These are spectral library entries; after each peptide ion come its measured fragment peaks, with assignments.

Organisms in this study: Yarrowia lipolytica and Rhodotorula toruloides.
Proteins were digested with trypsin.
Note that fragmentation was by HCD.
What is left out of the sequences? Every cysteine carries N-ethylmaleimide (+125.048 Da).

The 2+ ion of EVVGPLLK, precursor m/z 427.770
pic 120.080 / 2
pic 127.085 / 2 GP-CO internal
pic 129.101 / 4 y1-H2O
pic 130.085 / 3 y1-NH3
pic 147.112 / 8 y1
pic 155.080 / 2 GP internal
pic 157.096 / 5 VG internal
pic 173.127 / 2
pic 178.319 / 2
pic 183.112 / 41
pic 183.148 / 3 PL-CO internal
pic 200.138 / 2
pic 201.122 / 43 a2
pic 201.142 / 2
pic 211.106 / 9 b2-H2O
pic 211.143 / 3 PL internal
pic 229.117 / 9 b2
pic 235.669 / 7 y4²⁺
pic 240.169 / 2
pic 260.196 / 12 y2
pic 268.164 / 10 GPL internal
pic 282.180 / 4
pic 310.175 / 6 b3-H2O
pic 313.714 / 16 y6²⁺
pic 334.805 / 2
pic 339.238 / 5
pic 349.795 / 2
pic 353.254 / 7
pic 367.195 / 3 b4-H2O
pic 367.234 / 3 VGPL internal
pic 367.803 / 6
pic 373.280 / 3 y3
pic 381.249 / 7 GPLL internal
pic 452.322 / 5 y4-H2O
pic 470.332 / 23 y4
pic 480.317 / 6
pic 509.345 / 3
pic 527.354 / 100 y5
pic 626.423 / 67 y6
pic 684.342 / 2
Estimated probability: 0.99

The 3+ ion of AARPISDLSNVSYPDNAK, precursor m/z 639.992
pic 136.075 / 11 imm(Y)
pic 186.122 / 5
pic 202.081 / 6 SN internal
pic 223.107 / 3
pic 299.181 / 6 b3
pic 327.129 / 4 PDN internal
pic 332.192 / 7 y3
pic 354.170 / 3 y6²⁺
pic 356.192 / 4 b7²⁺
pic 398.166 / 6 PDNA internal
pic 398.736 / 7
pic 412.734 / 8 b8²⁺
pic 447.240 / 9 b9-H2O²⁺
pic 456.250 / 10 b9²⁺
pic 504.265 / 13 b10-H2O²⁺
pic 509.318 / 6 b5
pic 513.271 / 7 b10²⁺
pic 526.265 / 3 y5-H2O
pic 527.246 / 5 y5-NH3
pic 544.271 / 69 y5
pic 562.805 / 17 b11²⁺
pic 588.802 / 3
pic 596.350 / 4 b6
pic 597.318 / 3 b12-H2O²⁺
pic 597.809 / 6 b12-NH3²⁺
pic 606.320 / 4 b12²⁺
pic 634.317 / 7 precursor-NH3³⁺
pic 707.333 / 34 y6
pic 711.377 / 48 b7
pic 794.366 / 100 y7
pic 824.460 / 25 b8
pic 893.461 / 25
pic 911.492 / 22 b9
pic 997.537 / 4 a10
pic 1007.483 / 9 y9
pic 1025.534 / 55 b10
pic 1077.483 / 3 y10-NH3
pic 1094.509 / 5 y10
pic 1176.596 / 4
pic 1193.622 / 6 b12-H2O
Estimated probability: 0.99

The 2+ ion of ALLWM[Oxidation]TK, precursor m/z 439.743
pic 110.071 / 4
pic 120.080 / 4
pic 129.101 / 5 y1-H2O
pic 130.086 / 3 y1-NH3
pic 136.075 / 3
pic 147.112 / 3 y1
pic 157.132 / 100 a2
pic 159.091 / 4 imm(W)
pic 175.119 / 3
pic 178.311 / 3
pic 178.325 / 4
pic 185.127 / 40 b2
pic 185.165 / 4
pic 199.179 / 7 LL-CO internal
pic 211.142 / 3
pic 227.174 / 3 LL internal
pic 248.159 / 5 y2
pic 272.173 / 4 LW-CO internal
pic 298.211 / 3 b3
pic 300.171 / 3 LW internal
pic 326.207 / 4
pic 331.196 / 5 y3-CH4SO
pic 334.120 / 3 WM[Oxidation] internal
pic 347.682 / 16 y5²⁺
pic 361.825 / 3
pic 395.195 / 16 y3
pic 417.671 / 3
pic 447.206 / 5 LWM[Oxidation] internal
pic 517.276 / 16 y4-CH4SO
pic 563.264 / 4 y4-H2O
pic 581.274 / 65 y4
pic 630.360 / 33 y5-CH4SO
pic 638.308 / 3
pic 666.355 / 3
pic 676.347 / 4 y5-H2O
pic 694.358 / 96 y5
pic 706.352 / 9
pic 743.437 / 4
pic 765.363 / 7
pic 807.444 / 6 y6
Estimated probability: 0.99